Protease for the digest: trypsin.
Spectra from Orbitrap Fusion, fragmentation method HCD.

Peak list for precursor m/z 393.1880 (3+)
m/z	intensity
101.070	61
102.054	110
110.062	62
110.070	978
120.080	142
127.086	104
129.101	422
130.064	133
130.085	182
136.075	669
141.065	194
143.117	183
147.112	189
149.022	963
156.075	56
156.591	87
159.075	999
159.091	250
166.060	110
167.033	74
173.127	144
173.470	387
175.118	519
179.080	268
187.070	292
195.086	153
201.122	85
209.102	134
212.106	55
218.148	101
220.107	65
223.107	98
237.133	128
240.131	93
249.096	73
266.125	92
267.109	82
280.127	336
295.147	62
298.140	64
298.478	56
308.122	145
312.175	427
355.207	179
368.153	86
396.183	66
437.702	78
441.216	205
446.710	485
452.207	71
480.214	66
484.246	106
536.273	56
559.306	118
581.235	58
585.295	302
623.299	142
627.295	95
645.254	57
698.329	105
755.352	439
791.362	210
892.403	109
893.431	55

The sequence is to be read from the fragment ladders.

The 3+ precursor ion, m/z 393.1880, has neutral mass 1176.542 Da.

Reading from the C-terminal end, the y series starts at water plus a proton (19.018):
y1 175.118: +156.100 = R
y2 312.175: +137.057 = H
y3 441.216: +129.041 = E
y4 627.295: +186.079 = W
y5 698.329: +71.034 = A
y6 755.352: +57.023 = G
y7 892.403: +137.051 = H
Gap from the last y ion to MH+: 285.15 = a gap consistent with E + R, or V + W

With a proton (1.007) as the starting point, the b ladder from the N-terminus reads:
b 187.070: +186.063 = a gap consistent with W, or A + D, or E + G
b 480.214: +293.144 = a gap consistent with H + R

Across the two ladders, b 187.070 to the complement of y 892.403: 99.08 = V

Sequence with mass gaps: [gap 186.063]VHGAWEHR.

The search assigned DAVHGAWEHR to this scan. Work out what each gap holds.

186.063 = DA (calculated 186.064)
The whole peptide comes to 1176.542 Da, against 1176.542 measured.

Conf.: firm
Peak identities: 102.054 is imm. E, 110.070 is imm. H, 156.591 is y2++, 159.075 is a2, 159.091 is imm. W, 175.118 is y1, 187.070 is b2, 195.086 is internal HG, 212.106 is y3-H2O++, 237.133 is internal VH, 249.096 is internal EH-H2O, 266.125 is internal HGA, 267.109 is internal EH, 295.147 is y2-NH3, 298.140 is y7+++, 312.175 is y2, 437.702 is y7-H2O++, 441.216 is y3, 446.710 is y7++, 480.214 is b5, 627.295 is y4, 698.329 is y5, 755.352 is y6, 892.403 is y7